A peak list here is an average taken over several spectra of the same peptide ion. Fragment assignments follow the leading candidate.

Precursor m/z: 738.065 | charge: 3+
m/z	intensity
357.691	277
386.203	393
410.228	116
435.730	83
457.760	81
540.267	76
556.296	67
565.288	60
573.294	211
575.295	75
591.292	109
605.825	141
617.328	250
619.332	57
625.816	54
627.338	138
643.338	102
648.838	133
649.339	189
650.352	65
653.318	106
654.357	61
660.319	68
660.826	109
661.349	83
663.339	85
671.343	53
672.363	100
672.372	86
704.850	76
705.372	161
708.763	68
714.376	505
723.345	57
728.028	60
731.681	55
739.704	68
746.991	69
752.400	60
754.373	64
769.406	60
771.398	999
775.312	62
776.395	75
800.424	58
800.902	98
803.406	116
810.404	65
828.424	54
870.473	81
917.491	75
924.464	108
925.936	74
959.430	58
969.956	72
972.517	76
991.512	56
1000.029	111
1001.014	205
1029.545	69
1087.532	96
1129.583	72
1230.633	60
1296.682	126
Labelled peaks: 617.328 [y6+]; 714.376 [y7+]; 357.691 [y7++]; 771.398 [y8+]; 386.203 [y8++]; 870.473 [y9+]; 435.730 [y9++]; 1296.682 [y13+]; 648.838 [y13++]; 705.372 [y14++]; 1000.029 [y19++]; 410.228 [b5+]; 573.294 [b6+]; 672.372 [b7+]; 803.406 [b8+]; 754.373 [y8-NH3+]; 591.292 [y12-H2O++]; 991.512 [y19-NH3++]; 654.357 [b7-H2O+]; 540.267 [internal-PGGQLS]; 649.339 [y13++ isotope]
Putative peptide: GGVPVYVMLPLDTVGPGGQLSR
Estimated confidence: 90%
Mods: none
Chemical formula: C99H162N26O29S
Share of listed intensity explained: 55%

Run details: Species of origin: Zea mays. MS/MS fragmentation: CID.